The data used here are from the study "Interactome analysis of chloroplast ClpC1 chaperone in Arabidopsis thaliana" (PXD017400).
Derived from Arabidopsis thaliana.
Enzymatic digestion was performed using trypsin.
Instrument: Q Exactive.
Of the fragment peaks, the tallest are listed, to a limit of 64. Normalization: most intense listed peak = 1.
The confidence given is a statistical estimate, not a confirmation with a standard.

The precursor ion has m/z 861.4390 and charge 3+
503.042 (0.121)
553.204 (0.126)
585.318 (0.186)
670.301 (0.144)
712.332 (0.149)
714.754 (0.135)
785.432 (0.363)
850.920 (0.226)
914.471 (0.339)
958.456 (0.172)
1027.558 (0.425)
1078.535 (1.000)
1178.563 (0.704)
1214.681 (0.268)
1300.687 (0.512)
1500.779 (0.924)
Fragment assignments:
  585.318 y5
  785.432 y7
  850.920 y16²⁺
  914.471 y8
  1027.558 y9
  1078.535 y21²⁺
  1178.563 y23²⁺
  1300.687 y12
  1500.779 y14
Suggested sequence: ILAEGPDSVAEAESSVLESLSSHVR
Assignment confidence: 0.90
Modified residues: none
Molecular formula: C109H180N30O42
Calculated monoisotopic mass: 2581.2871 Da
Precursor mass error: +3.1 ppm
Measured neutral mass: 2581.295 Da